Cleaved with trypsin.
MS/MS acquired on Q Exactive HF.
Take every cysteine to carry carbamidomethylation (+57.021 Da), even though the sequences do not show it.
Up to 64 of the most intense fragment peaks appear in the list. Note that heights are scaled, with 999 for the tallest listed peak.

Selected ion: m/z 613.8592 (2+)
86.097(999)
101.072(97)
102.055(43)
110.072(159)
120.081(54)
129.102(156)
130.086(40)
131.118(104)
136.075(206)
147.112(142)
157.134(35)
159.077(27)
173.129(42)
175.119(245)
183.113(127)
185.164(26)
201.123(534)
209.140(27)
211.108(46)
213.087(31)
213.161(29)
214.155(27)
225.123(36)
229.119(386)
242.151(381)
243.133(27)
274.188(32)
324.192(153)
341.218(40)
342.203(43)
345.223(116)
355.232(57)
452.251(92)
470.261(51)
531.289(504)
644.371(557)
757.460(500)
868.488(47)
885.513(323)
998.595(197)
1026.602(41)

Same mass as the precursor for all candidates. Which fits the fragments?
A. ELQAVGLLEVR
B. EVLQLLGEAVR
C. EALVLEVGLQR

Answer: B
b and y ions matched: 3 for A, 11 for B and 1 for C.

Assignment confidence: 99%
Explained peaks: Imm-L/I (86.10); Imm-Q (101.07); a(1)+ (102.06); y(1)+ (175.12); int. VL-CO (185.16); a(2)+ (201.12); b(2)-H2O+ (211.11); int. VL (213.16); int. LQ-CO (214.16); b(2)+ (229.12); int. LQ (242.15); y(2)+ (274.19); b(3)-H2O+ (324.19); int. VLQ (341.22); b(3)+ (342.20); y(3)+ (345.22); int. LQL (355.23); b(4)-H2O+ (452.25); b(4)+ (470.26); y(5)+ (531.29); y(6)+ (644.37); y(7)+ (757.46); y(8)-NH3+ (868.49); y(8)+ (885.51); y(9)+ (998.60)